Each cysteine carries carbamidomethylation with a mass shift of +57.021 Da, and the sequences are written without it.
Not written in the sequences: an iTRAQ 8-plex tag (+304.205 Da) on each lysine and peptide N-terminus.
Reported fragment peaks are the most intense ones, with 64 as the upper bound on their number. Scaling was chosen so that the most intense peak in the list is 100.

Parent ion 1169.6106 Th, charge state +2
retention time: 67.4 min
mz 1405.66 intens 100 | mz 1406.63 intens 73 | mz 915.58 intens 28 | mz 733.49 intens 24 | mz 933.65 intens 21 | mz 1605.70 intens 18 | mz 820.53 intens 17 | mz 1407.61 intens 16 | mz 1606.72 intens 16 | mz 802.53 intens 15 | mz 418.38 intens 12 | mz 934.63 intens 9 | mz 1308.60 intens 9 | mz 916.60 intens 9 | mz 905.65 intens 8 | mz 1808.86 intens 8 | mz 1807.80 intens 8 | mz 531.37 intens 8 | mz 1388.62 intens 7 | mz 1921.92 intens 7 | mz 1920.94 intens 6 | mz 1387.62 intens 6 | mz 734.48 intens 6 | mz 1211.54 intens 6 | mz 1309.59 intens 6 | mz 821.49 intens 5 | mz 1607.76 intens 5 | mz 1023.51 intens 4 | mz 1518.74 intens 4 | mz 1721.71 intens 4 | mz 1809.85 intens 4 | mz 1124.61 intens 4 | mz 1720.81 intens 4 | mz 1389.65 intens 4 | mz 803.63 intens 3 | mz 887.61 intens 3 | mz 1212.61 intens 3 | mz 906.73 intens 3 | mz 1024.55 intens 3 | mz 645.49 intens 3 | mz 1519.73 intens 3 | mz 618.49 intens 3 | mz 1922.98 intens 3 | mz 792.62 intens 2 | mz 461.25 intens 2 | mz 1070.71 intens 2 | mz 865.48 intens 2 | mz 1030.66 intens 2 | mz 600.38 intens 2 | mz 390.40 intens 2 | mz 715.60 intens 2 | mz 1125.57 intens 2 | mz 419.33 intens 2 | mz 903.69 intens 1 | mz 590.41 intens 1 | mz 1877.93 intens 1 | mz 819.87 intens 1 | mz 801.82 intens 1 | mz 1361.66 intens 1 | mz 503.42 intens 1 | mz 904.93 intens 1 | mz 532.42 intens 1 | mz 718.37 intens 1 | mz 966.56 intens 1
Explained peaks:
418.38	b1
419.33	b1 iso1
461.25	y4
503.42	a2
531.37	b2
532.42	b2 iso1
600.38	b3-H2O
618.49	b3
718.37	y6
733.49	b4
734.48	b4 iso1
792.62	a5
802.53	b5-H2O
803.63	b5-H2O iso1
820.53	b5
821.49	b5 iso1
865.48	y7
905.65	a6
915.58	b6-H2O
916.60	b6-H2O iso1
933.65	b6
934.63	b6 iso1
966.56	y8
1023.51	y9
1024.55	y9 iso1
1030.66	b7
1124.61	y10
1125.57	y10 iso1
1211.54	y11
1212.61	y11 iso1
1308.60	y12
1309.59	y12 iso1
1387.62	y13-H2O
1388.62	y13-NH3
1389.65	y13-NH3 iso1
1405.66	y13
1406.63	y13 iso1
1518.74	y14
1519.73	y14 iso1
1605.70	y15
1606.72	y15 iso1
1720.81	y16
1721.71	y16 iso1
1807.80	y17
1808.86	y17 iso1
1877.93	b15
1920.94	y18
1921.92	y18 iso1
Potential peptides:
1. LLSDSLPPSTGTFQEAQSR, probability 99%
Elemental formula: C94[13C]7H164N27[15N]O35 | Theoretical neutral mass: 2337.2119 Da | Mass error: -2.2 ppm | Intensity explained: 91% | Precursor neutral mass: 2337.207 Da

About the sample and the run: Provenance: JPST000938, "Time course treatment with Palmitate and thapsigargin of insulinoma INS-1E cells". Source species: Rattus rattus. Sample conditions: material: INS-1E insulinoma cells; strain: INS-1E. Proteolysis was carried out with trypsin. For these measurements the instrument was LTQ Orbitrap Velos and fragmentation was done by CID. Fragment masses are of low resolution, good to about 0.5 m/z.